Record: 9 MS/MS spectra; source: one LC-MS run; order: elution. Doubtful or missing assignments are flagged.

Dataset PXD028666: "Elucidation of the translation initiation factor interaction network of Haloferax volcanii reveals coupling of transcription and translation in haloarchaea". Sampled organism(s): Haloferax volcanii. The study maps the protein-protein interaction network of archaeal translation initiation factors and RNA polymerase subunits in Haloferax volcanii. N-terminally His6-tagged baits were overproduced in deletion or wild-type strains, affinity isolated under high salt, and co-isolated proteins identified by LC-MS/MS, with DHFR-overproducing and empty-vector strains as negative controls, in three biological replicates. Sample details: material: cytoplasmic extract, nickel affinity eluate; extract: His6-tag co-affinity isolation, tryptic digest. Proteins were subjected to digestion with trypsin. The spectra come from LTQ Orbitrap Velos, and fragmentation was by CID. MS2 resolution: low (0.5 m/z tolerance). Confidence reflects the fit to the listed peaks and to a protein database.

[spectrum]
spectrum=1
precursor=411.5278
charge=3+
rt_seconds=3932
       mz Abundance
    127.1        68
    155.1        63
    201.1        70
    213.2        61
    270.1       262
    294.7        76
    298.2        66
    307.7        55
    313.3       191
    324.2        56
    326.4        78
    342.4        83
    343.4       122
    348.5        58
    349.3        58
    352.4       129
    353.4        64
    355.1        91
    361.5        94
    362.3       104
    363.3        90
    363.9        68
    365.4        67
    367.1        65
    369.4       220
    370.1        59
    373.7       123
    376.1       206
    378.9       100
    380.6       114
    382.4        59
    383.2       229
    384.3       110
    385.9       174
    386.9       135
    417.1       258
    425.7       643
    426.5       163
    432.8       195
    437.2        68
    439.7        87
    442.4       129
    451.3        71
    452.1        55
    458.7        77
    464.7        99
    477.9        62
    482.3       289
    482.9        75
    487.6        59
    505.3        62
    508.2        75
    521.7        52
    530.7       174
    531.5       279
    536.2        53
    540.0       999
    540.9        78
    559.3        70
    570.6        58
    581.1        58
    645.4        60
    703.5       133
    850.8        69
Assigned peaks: 451.3 = y3+, 703.5 = y5+, 352.4 = y5++, 425.7 = y6++, 482.3 = y7++, 540.0 = y8++, 155.1 = b2+, 270.1 = b3+, 383.2 = b4+, 645.4 = b6+, 343.4 = y5-H2O++, 365.4 = b4-H2O+
Proposed sequence: GPDLFN(+0.98)HFER
Assignment confidence: 98%

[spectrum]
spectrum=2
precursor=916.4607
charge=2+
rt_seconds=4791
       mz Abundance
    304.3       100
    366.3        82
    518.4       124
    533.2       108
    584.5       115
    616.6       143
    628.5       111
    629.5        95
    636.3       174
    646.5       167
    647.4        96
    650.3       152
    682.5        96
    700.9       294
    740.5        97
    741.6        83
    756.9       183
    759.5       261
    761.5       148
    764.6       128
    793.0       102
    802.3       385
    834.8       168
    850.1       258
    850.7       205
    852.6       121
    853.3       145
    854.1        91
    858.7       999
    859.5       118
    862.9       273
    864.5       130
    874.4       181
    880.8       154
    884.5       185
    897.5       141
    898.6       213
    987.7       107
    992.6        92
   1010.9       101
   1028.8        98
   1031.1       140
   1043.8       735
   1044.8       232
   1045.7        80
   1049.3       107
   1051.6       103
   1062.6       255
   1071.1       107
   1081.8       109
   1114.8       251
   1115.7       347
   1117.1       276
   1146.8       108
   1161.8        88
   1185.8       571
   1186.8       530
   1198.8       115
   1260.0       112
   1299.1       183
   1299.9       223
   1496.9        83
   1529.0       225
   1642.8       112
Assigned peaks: 518.4 = y4+, 647.4 = y5+, 987.7 = y8+, 1115.7 = y10+, 1186.8 = y11+, 1299.9 = y12+, 1529.0 = y14+, 533.2 = b5+, 646.5 = b6+, 1185.8 = b12+, 628.5 = b6-H2O+, 304.3 = b3+ or y2+
Proposed sequence: DMGQTIAAGKVLEVN(+0.98)ER
Assignment confidence: 95%

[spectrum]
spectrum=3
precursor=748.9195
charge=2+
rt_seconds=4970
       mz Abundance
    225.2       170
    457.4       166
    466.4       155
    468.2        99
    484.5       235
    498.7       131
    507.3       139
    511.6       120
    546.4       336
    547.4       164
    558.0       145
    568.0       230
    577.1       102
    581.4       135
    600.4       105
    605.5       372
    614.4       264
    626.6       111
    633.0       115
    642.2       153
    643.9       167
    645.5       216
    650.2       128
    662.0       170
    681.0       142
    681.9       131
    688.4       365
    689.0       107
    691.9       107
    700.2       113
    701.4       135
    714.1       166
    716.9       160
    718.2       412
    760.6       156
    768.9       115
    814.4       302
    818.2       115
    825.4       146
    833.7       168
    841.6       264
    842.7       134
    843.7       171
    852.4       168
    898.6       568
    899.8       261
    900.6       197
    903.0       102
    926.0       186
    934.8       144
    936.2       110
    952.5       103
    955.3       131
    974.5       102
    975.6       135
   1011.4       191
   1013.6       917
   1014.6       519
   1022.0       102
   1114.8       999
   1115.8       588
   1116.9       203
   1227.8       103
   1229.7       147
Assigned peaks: 546.4 = y5+, 645.5 = y6+, 841.6 = y8+, 898.6 = y9+, 1013.6 = y10+, 1114.8 = y11+, 558.0 = y11++, 1227.8 = y12+, 614.4 = y12++, 484.5 = b5+, 605.5 = y12-H2O++, 466.4 = b5-H2O+, 581.4 = b6-H2O+, 547.4 = y5+ iso1, 842.7 = y8+ iso1, 1014.6 = y10+ iso1, 1115.8 = y11+ iso1
Proposed sequence: VGLLTN(+0.98)GPVVAQEAK
Assignment confidence: 98%

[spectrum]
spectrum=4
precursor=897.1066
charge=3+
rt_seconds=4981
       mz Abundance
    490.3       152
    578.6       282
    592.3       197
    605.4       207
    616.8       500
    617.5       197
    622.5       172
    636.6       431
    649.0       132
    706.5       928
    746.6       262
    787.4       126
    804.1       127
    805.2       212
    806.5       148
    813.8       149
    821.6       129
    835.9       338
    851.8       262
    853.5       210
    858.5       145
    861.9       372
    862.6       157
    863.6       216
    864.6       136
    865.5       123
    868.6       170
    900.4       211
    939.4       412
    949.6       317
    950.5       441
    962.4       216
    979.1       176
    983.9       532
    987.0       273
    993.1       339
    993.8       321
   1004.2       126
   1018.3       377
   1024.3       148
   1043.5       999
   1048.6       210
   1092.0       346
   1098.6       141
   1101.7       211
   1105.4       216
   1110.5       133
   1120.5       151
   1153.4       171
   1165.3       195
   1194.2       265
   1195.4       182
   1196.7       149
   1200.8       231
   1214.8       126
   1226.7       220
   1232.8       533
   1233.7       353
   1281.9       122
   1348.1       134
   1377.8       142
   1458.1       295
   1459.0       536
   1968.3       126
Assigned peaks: 490.3 = y4+, 605.4 = y5+, 706.5 = y6+, 949.6 = y9+, 1048.6 = y10+, 1232.8 = y12+, 1101.7 = b11+, 1200.8 = b12+, 636.6 = b13++, 821.6 = b17++, 1043.5 = b22++, 1214.8 = y12-H2O+, 983.9 = b21-H2O++, 1092.0 = b23-H2O++, 1120.5 = b24-H2O++, 1233.7 = y12+ iso1
Proposed sequence: AALDGRGPSIYVAADPSVGSVTN(+0.98)GEER
Assignment confidence: 85%

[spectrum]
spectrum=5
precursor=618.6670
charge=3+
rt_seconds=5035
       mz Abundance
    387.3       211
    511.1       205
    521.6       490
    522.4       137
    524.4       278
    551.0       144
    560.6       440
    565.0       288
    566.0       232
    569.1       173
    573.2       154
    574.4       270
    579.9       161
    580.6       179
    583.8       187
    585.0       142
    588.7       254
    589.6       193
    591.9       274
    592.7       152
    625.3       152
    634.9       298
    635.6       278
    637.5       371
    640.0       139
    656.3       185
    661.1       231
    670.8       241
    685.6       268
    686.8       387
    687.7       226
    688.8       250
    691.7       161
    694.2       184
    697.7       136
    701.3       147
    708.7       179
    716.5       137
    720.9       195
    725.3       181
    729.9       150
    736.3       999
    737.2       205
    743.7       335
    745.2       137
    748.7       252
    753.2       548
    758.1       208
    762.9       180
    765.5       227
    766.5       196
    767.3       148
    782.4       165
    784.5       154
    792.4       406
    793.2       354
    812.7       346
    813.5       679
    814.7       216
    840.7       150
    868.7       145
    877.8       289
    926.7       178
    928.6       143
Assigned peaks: 387.3 = y3+, 524.4 = y4+, 637.5 = y5+, 765.5 = y6+, 928.6 = y7+, 521.6 = y8++, 635.6 = y10++, 743.7 = y12++, 813.5 = b7+, 926.7 = b8+, 812.7 = b13++, 814.7 = b7+ iso1
Proposed sequence: LRVDTIDLYQLHRPD
Assignment confidence: 99%

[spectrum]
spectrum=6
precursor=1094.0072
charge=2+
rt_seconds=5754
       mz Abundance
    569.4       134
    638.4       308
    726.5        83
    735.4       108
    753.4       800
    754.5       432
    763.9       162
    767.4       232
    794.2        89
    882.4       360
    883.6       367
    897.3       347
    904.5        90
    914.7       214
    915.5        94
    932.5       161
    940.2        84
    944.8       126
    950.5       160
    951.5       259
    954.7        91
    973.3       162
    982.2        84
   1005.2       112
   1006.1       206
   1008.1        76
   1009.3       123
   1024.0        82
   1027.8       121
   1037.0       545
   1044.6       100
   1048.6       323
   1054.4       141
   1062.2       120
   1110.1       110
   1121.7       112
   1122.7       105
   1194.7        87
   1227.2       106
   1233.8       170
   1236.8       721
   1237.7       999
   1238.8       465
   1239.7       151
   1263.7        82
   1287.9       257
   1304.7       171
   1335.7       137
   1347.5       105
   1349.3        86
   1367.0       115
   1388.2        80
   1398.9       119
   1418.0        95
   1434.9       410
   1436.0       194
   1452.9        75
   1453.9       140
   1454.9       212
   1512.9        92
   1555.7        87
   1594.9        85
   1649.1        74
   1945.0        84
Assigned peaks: 569.4 = y5+, 753.4 = y7+, 882.4 = y8+, 1236.8 = y11+, 1452.9 = y13+, 950.5 = b9+, 1233.8 = b11+, 1304.7 = b12+, 638.4 = y6-H2O+, 735.4 = y7-H2O+, 932.5 = b9-H2O+, 754.5 = y7+ iso1
Proposed sequence: ELFGEGTSEPWAEPSPRAEP via the M+1 peak
Assignment confidence: 90%

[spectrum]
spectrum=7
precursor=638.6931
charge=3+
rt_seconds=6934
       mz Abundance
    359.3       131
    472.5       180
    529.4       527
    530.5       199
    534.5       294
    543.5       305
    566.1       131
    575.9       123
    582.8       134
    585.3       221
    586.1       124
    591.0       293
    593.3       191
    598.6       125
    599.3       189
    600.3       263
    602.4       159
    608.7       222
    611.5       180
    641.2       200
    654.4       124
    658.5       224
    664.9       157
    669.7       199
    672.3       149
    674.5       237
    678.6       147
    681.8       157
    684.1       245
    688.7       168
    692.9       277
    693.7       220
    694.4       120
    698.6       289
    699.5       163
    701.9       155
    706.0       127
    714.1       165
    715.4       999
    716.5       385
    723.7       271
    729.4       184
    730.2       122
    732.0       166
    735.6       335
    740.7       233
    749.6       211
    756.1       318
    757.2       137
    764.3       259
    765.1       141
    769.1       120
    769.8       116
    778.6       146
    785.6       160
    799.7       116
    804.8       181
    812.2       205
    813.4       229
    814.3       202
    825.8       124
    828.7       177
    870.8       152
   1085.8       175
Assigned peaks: 359.3 = y3+, 529.4 = y5+, 658.5 = y6+, 715.4 = y7+, 828.7 = y8+, 608.7 = y13++, 664.9 = y14++, 585.3 = b5+, 698.6 = b6+, 543.5 = b11++, 692.9 = b14++, 813.4 = b17++ or y17++, 530.5 = y5+ iso1, 699.5 = b6+ iso1, 716.5 = y7+ iso1
Proposed sequence: MRIALLGGTGDIGEGLALR via the M+1 peak
Assignment confidence: 99%

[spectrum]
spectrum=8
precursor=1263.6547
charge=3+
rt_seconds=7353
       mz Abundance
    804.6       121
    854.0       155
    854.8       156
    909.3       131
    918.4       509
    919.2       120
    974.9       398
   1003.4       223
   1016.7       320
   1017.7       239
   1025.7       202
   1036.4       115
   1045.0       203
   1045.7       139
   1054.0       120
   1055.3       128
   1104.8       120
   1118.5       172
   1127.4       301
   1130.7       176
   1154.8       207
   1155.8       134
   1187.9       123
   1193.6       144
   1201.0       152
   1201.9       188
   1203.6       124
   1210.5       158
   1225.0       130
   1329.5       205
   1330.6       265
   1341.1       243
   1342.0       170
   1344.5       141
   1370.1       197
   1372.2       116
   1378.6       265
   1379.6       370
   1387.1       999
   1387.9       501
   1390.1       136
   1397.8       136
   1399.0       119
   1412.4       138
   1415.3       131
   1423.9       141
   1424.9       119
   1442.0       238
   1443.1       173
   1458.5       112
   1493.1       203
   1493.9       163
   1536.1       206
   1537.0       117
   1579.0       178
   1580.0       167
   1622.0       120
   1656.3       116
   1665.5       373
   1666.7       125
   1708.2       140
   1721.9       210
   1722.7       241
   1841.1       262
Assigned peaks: 804.6 = y8+, 1016.7 = y10+, 1130.7 = y11+, 1536.1 = y14+, 1841.1 = y17+, 1025.7 = b10+, 1154.8 = b11+, 1341.1 = b13+, 1442.0 = b14+, 1579.0 = b15+, 918.4 = b17++, 974.9 = b18++, 1127.4 = b21++, 1330.6 = b24++, 1387.1 = b25++, 1665.5 = b31++, 1721.9 = b32++, 1017.7 = y10+ iso1, 1155.8 = b11+ iso1, 1342.0 = b13+ iso1, 1443.1 = b14+ iso1, 1537.0 = y14+ iso1, 1580.0 = b15+ iso1
Proposed sequence: LGNSEVRGIVESVTHQQ(+0.98)LGTFFEENPDTATAIISK
Assignment confidence: 50%
Other possibilities: LGNSEVRGIVESVTHQ(+0.98)QLGTFFEENPDTATAIISK - 20%; LGN(+0.98)SEVRGIVESVTHQQLGTFFEENPDTATAIISK - 20%

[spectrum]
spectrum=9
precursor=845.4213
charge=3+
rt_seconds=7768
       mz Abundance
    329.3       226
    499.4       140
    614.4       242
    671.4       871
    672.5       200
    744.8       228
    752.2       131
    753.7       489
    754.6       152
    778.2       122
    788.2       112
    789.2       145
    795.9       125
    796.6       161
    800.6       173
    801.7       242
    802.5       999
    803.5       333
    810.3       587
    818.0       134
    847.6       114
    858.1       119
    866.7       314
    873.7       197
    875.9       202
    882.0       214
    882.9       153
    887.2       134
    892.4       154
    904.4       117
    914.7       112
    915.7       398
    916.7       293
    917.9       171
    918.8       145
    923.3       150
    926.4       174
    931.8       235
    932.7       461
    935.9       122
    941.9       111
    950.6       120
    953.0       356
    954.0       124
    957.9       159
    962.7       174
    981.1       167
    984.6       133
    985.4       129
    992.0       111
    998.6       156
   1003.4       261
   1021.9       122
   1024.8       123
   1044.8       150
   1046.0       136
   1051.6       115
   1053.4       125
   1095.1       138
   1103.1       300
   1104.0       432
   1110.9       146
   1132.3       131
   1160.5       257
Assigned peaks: 329.3 = y3+, 499.4 = y5+, 614.4 = y6+, 671.4 = y7+, 802.5 = y8+, 915.7 = y9+, 789.2 = y14++, 882.0 = y16++, 953.0 = y18++, 1110.9 = y21++, 1160.5 = y22++, 753.7 = b14++, 810.3 = b15++, 866.7 = b16++, 1103.1 = b21++, 672.5 = y7+ iso1, 803.5 = y8+ iso1, 916.7 = y9+ iso1
Proposed sequence: ITVEDAAAADRMFNILMGDAVGPR via the M+1 peak
Assignment confidence: 98%